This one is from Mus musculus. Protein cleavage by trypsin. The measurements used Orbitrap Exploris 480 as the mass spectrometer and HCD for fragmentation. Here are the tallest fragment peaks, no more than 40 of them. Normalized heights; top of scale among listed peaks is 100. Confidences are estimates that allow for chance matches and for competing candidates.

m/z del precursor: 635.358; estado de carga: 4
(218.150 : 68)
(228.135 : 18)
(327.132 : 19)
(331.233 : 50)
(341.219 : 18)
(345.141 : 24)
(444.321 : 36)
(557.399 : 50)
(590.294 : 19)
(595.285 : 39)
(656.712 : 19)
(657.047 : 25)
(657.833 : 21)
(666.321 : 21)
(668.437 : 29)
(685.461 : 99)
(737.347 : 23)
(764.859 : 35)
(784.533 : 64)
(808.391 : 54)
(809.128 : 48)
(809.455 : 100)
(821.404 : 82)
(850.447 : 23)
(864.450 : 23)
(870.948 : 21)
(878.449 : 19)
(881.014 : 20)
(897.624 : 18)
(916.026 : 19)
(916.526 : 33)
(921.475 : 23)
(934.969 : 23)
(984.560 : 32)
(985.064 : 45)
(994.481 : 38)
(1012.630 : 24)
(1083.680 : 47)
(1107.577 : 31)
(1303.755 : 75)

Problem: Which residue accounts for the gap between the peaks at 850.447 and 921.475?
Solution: The gap is 71.028, which matches alanine (A), residue mass 71.037.

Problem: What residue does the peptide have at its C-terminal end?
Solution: Lysine (K)

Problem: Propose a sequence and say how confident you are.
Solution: LGDTALHAAAWKGYADIVQLLLAK
Certainty: 0.99

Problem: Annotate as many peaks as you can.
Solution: 685.461 y6 | 821.404 b16(2+) | 1303.755 y12 | 218.150 y2 | 784.533 y7 | 331.233 y3 | 557.399 y5 | 809.128 y23(3+) | 1083.680 y10 | 985.064 y18(2+) M+1 | 444.321 y4 | 916.526 y17(2+) M+1 | 984.560 y18(2+) | 1107.577 b11 | 668.437 y6-17 | 657.047 y18(3+) M+1 | 1012.630 y9 | 345.141 internal-GDTA | 850.447 b9 | 921.475 b10 | 916.026 y17(2+) | 656.712 y18(3+) | 341.219 internal-IVQ | 897.624 y8 | 228.135 internal-VQ

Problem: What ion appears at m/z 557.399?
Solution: m/z 557.399 is identified as y5, representing the last 5 residues (LLLAK), charge 1+.

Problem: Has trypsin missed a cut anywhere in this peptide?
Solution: The peptide has 1, after K12.

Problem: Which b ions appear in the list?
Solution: b9, b10, b11 and b16.

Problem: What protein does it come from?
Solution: Osteoclast-stimulating factor 1 (Ostf1, Q62422), residues 139 to 162.